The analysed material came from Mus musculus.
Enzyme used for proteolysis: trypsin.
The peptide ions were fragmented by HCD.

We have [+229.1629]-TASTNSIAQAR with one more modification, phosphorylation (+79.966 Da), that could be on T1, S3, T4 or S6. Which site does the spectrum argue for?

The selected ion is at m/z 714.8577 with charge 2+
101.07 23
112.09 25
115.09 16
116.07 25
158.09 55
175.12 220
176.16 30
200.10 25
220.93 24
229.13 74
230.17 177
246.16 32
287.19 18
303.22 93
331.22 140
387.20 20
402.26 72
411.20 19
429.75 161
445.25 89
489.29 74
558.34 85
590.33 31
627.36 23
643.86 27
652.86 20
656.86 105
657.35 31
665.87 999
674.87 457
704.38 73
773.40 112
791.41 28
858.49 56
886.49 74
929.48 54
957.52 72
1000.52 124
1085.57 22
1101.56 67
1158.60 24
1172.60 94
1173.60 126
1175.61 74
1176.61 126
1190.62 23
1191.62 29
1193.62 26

A fit to b4+ at 590.33 and b5+ at 704.38 is obtained with S6 and not with T4. S6 accounts for b3+ at 489.29, b4+ at 590.33 and b5+ at 704.38, which S3 cannot do. With the modification on S6 there is a fit to b1+ at 331.22, b3+ at 489.29 and b5+ at 704.38; with it on T1 there is not. The site of modification is S6; the peptide is [+229.1629]-TASTNS[+79.9663]IAQAR.

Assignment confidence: confident, 99%
Fragment ions:
| m/z | ion |
|---|---|
| 175.12 | y1+ |
| 246.16 | y2+ |
| 445.25 | y4+ |
| 558.34 | y5+ |
| 331.22 | b1+ |
| 402.26 | b2+ |
| 489.29 | b3+ |
| 590.33 | b4+ |
| 704.38 | b5+ |
| 158.09 | y1-NH3+ |
| 229.13 | y2-NH3+ |
| 627.36 | y6-H3PO4+ |
| 929.48 | y9-H3PO4+ |
| 1000.52 | y10-H3PO4+ |
| 773.40 | b6-H3PO4+ |
| 886.49 | b7-H3PO4+ |
| 957.52 | b8-H3PO4+ |
| 1085.57 | b9-H3PO4+ |
| 303.22 | a1+ |
| 665.87 | precursor-H3PO4++ |
| 200.10 | int. AQ |
| 101.07 | imm. Q |
| 112.09 | imm. R-NH3 |
| 230.17 | intact tag |